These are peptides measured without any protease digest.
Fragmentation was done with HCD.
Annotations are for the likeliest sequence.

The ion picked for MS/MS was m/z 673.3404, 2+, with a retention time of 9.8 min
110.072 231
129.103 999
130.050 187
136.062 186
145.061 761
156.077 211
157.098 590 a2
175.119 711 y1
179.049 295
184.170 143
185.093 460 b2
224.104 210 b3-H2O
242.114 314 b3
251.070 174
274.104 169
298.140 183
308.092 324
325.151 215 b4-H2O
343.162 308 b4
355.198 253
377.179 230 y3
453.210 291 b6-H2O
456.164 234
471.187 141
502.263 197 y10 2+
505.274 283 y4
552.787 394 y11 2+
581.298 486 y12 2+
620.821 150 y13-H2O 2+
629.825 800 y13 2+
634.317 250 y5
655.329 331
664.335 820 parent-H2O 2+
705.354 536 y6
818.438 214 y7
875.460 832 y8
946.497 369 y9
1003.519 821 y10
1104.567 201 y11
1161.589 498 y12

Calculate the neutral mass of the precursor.
1344.666 Da. Working: subtract the proton mass 1.00728 from the m/z, then multiply by 2.

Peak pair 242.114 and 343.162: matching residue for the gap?
The spacing of 101.048 matches threonine (T), whose residue mass is 101.048.

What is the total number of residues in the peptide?
14 residues.

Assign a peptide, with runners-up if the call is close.
SPGTGAGLAEKSDR
How sure: 99%

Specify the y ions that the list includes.
y1, y3, y4, y5, y6, y7, y8, y9, y10, y11, y12 and y13.

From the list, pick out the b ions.
b2, b3 and b4.